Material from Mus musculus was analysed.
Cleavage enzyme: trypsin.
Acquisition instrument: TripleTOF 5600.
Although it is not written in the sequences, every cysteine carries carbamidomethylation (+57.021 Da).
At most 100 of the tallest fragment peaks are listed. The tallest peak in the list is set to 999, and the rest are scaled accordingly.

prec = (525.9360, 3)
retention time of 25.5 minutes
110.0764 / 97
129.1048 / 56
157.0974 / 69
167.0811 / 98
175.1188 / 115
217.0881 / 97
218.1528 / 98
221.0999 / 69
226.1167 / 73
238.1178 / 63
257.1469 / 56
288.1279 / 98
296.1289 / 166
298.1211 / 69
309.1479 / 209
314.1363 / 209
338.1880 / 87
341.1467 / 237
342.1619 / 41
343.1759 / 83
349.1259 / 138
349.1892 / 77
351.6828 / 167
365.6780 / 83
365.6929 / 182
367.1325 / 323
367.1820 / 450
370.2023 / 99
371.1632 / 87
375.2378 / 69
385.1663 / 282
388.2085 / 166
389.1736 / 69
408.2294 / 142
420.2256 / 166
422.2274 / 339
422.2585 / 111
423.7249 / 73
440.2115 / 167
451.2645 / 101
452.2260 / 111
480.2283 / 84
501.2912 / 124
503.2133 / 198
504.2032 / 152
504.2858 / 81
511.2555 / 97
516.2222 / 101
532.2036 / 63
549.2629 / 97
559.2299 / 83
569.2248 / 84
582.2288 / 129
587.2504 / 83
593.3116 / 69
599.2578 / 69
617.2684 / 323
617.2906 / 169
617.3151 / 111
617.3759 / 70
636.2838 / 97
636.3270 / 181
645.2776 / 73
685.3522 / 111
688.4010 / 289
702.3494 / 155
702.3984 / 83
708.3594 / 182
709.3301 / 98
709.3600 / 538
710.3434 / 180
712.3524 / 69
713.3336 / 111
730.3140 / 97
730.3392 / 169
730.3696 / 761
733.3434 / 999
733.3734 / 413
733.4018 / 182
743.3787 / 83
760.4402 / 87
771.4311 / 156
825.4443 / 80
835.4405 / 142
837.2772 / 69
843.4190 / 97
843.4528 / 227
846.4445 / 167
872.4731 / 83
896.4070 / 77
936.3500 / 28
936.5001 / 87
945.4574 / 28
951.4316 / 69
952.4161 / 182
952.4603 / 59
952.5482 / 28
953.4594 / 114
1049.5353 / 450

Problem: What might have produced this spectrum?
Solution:
#1 LHHNDIIPSEAMAK, almost certain, 99%

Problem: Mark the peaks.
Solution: [(218.1528, "y2+"), (349.1892, "y3+"), (420.2256, "y4+"), (549.2629, "y5+"), (733.3434, "y7+"), (367.1820, "y7++"), (846.4445, "y8+"), (423.7249, "y8++"), (388.2085, "b3+"), (617.2684, "b5+"), (309.1479, "b5++"), (730.3696, "b6+"), (365.6780, "b6++"), (843.4528, "b7+"), (422.2274, "b7++"), (370.2023, "b3-H2O+"), (599.2578, "b5-H2O+"), (712.3524, "b6-H2O+"), (713.3336, "b6-NH3+"), (825.4443, "b7-H2O+"), (314.1363, "int PSE"), (587.2504, "int PSEAMA")]